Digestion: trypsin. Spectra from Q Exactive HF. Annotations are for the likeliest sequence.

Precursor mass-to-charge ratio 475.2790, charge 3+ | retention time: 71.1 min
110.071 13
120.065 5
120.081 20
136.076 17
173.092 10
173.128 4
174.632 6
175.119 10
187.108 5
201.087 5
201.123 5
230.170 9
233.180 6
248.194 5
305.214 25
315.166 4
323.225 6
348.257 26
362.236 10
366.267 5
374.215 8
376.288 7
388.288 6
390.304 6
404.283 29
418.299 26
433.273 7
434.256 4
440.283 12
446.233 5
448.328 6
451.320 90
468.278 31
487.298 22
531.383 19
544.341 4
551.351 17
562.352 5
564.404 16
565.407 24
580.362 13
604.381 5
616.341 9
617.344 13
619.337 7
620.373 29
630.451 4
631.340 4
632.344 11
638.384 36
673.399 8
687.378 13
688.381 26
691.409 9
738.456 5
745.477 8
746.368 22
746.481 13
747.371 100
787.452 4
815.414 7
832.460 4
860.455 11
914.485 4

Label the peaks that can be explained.
175.12 is y1+, 374.22 is y3+, 487.30 is y4+, 616.34 is y5+, 687.38 is y6+, 404.28 is b1+, 551.35 is b2+, 638.38 is b3+, 620.37 is b3-H2O+, 376.29 is a1+, 120.08 is imm. F, 305.21 is whole tag

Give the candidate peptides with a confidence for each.
(tmtpro)-VFSVAELQAR [99%]